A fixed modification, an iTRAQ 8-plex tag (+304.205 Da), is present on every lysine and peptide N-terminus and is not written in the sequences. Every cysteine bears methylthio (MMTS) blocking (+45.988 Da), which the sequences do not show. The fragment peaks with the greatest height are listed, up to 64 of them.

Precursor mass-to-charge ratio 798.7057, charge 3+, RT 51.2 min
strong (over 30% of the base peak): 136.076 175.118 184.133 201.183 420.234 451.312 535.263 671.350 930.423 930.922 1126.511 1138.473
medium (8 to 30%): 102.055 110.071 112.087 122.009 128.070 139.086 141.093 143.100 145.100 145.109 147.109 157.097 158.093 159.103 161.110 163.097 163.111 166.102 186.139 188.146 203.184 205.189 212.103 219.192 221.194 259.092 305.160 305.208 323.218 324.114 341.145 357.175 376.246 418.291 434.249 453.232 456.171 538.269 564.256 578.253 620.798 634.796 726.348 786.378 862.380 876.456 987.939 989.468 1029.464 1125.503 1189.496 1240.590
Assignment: DDVRDTCIPNEDTTFFR
Estimated confidence: 99%
Modifications: only the fixed ones
Chemical formula: C94[13C]7H156N27[15N]O35S2
Calculated mass: 2393.0935 Da
Share of listed intensity explained: 45%
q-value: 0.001
Labelled peaks:
- imm E, 102.055
- imm R-NH3, 112.087
- y1-NH3, 158.093
- y1, 175.118
- y2-NH3, 305.160
- int. PNE, 341.145
- b1, 420.234
- b5++, 453.232
- int. PNED, 456.171
- b2, 535.263
- b7++, 578.253
- b8++, 634.796
- y5, 671.350
- y6, 786.378
- b12++, 862.380
- y15++, 930.423
- y15++ 13C, 930.922
- y16++, 987.939
- b6-NH3, 989.468
- y8, 1029.464
- y9, 1126.511
- b7-NH3, 1138.473

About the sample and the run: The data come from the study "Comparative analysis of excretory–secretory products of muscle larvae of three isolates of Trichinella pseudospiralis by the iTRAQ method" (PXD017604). In terms of species, the sample is from Trichinella pseudospiralis. Sample details: material: excretory-secretory products of muscle larvae; time: muscle larva stage; isolates mixed: USA, Australia, Russia (2 channels each). Digestion enzyme: trypsin. Source instrument: Q Exactive.